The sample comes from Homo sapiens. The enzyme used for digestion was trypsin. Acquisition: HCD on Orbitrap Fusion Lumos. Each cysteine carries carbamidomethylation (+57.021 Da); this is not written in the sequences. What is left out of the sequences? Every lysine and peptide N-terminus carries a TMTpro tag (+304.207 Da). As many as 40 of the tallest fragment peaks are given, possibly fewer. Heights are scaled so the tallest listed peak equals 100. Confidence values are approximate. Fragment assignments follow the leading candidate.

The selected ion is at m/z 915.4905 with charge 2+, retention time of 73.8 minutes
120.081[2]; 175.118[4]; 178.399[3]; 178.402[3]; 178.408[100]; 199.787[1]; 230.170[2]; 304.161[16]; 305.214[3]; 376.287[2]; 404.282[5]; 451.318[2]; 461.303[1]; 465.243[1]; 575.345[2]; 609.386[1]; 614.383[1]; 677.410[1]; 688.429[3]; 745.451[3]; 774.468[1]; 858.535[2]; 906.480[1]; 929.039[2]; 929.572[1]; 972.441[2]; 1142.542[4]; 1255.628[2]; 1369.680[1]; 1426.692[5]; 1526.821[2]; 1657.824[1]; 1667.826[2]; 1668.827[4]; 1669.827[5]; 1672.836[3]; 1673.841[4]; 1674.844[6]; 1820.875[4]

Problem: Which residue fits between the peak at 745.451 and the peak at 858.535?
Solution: The difference is 113.084, which corresponds to leucine or isoleucine (L/I), residue mass 113.084.

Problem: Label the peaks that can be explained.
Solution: y2+ at 304.161 | y13+ at 1426.692 | b1+ at 404.282 | y1+ at 175.118 | y10+ at 1142.542 | b5+ at 745.451 | b4+ at 688.429 | intact tag at 305.214 | b3+ at 575.345 | y11+ at 1255.628 | b6+ at 858.535 | imm. F at 120.081 | b12+ at 1526.821 | y8+ at 972.441 | a1+ at 376.287 | y12+ at 1369.680 | parent-H2O++ at 906.480 | b2+ at 461.303 | b7+ at 929.572

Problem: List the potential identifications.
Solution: VGNLGLATSFFN[Deamidated]ER - 99%

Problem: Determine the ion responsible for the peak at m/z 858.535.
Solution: m/z 858.535 is identified as b6+, representing the first 6 residues (VGNLGL), charge 1+.

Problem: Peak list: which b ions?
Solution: b1, b2, b3, b4, b5, b6, b7 and b12.

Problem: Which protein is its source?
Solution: ATP-dependent RNA helicase DDX3X (DDX3X, O00571), residues 535 to 548.